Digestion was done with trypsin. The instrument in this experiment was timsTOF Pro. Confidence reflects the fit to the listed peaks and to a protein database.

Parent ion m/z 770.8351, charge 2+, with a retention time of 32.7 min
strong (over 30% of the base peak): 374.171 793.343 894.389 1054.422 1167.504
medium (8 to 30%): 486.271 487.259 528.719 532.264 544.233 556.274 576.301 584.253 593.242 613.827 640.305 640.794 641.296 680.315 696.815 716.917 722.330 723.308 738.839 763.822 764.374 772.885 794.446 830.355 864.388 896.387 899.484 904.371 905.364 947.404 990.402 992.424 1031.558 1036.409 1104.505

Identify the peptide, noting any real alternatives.
EMLIC(+57.02)TNM(+15.99)EDLR, 0.99

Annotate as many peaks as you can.
b3	374.171
b4	487.259
y4	532.264
y9++	584.253
y10++	640.794
y10++ 13C	641.296
precursor-CH4SO++	738.839
y6	793.343
y7	894.389
y8-H2O	1036.409
y8	1054.422
y9	1167.504

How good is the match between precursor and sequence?
We calculate m/z 770.8438, so the error is -11.3 ppm.

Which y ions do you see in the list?
y4, y6, y7, y8, y9 and y10.

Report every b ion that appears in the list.
b3 and b4.